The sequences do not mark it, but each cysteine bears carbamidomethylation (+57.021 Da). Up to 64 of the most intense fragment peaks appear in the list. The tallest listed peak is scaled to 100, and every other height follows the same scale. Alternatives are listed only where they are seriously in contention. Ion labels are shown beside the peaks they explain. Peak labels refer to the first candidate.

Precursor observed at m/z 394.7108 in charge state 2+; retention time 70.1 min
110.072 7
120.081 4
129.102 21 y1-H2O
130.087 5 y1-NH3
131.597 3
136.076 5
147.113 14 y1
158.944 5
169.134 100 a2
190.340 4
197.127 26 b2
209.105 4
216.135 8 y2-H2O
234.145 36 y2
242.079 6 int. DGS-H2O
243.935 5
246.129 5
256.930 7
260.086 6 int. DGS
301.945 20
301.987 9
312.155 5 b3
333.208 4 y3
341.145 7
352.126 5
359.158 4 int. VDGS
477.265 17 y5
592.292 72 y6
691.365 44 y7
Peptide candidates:
#1 PVDGSVSK [almost certain]
Chemical formula: C33H57N9O13 | Calculated mass: 787.4076 Da | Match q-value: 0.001 | Precursor neutral mass: 787.407 Da | Order not fixed by the main ion series: G4-S5

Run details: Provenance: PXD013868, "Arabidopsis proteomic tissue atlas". Sample species: Arabidopsis thaliana. Conditions of this sample: strain: Columbia-0; genotype: wild type. Protease: trypsin. Setup: Q Exactive HF, HCD.